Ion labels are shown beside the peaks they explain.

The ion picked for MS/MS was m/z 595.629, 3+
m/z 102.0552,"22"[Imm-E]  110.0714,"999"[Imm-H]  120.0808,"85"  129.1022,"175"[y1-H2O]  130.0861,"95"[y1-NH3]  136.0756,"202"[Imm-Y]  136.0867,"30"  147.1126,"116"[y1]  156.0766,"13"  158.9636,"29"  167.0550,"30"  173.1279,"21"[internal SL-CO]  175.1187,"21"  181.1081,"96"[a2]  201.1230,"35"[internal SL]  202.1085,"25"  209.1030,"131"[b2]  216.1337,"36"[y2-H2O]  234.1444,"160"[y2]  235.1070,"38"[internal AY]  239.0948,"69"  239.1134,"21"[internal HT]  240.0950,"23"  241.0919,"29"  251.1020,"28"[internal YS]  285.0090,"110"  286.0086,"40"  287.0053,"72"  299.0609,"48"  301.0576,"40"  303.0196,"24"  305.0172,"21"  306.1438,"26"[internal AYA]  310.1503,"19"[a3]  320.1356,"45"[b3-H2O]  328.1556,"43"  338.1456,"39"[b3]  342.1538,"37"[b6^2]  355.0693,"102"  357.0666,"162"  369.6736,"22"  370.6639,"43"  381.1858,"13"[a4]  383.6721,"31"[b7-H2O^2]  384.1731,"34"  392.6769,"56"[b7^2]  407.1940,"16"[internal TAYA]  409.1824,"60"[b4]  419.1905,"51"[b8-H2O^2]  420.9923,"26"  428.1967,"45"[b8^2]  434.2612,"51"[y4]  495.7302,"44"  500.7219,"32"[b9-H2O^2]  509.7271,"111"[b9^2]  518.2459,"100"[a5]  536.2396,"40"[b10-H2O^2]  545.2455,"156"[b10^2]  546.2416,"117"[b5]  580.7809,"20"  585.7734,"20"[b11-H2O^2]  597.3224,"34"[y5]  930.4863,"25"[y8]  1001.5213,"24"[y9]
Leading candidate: HAEAHHTAYAVYSLSK [0.99]
Molecular formula: C80H117N23O24
Theoretical neutral mass: 1783.8642 Da
Neutral mass: 1783.865 Da
Stretches of unproven order: H1-A2, S13-L14

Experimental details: Sample: Rattus norvegicus. Conditions of this sample: method: nanoLC-MS/MS, data-dependent acquisition, label-free. The proteins were cleaved with trypsin.